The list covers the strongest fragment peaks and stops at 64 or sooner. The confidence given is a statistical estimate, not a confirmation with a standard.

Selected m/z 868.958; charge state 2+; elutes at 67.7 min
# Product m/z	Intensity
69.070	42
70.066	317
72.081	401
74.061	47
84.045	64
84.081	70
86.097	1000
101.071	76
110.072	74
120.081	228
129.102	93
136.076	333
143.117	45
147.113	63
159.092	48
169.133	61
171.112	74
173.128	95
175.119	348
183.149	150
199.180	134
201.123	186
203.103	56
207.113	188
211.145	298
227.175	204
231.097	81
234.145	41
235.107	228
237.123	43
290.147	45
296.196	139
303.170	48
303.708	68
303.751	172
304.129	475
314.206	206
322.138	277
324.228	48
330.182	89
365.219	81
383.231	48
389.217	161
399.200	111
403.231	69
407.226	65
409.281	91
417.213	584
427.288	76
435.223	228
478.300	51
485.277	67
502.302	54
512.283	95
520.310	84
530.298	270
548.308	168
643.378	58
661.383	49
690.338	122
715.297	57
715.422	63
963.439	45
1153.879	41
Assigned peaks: y1 +R (175.119); y2 +D (290.147); y3 +L (403.231); y6 +TGE (690.338); y9 +GTD (963.439); b2 +SF (235.107); b3 +S (322.138); b4 +I (435.223); b5 +L (548.308); b6 +I (661.383); b3-H2O (304.129); b4-H2O (417.213); b5-H2O (530.298); b6-H2O (643.378); a2 (207.113); a4 (407.226); a5 (520.310); internal-LG-CO (143.117); internal-LG (171.112); internal-SI-CO (173.128); internal-IL-CO (199.180); internal-SI (201.123); internal-IL (227.175); internal-SIL-H2O (296.196); internal-SIL (314.206); internal-SILI (427.288); Imm-T (74.061); Imm-E-H2O (84.045); Imm-L/I (86.097); Imm-F (120.081)
Top hit: SFSILILGTDTGELDR - 99%
PTMs: none; Elemental formula: C76H125N19O27; Bond coverage: 10 of 15; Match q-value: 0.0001; Protein: LytR-Cps2A-Psr (LCP) family (Peptidoglyca n teichoic acid transferase) (Cps2a) (FTRO_0041500, A0A3F3H9F5); Position in protein: 82-97; Precursor neutral mass: 1735.901 Da; Order taken from the database: S1-F2, G8-D10, T11-E13

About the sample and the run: The specimen is from Fructobacillus tropaeoli. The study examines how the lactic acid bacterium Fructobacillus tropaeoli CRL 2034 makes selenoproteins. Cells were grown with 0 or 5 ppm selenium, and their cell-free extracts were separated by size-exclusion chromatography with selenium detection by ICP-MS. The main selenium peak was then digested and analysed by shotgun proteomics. Conditions of this sample: strain: CRL 2034; material: cell-free extract; medium: MRSf; time: 24 h growth; extract: size-exclusion chromatography selenium peak fraction, trypsin digest. Protein digestion was performed with trypsin. For these measurements the instrument was Q Exactive HF and fragmentation was done by HCD.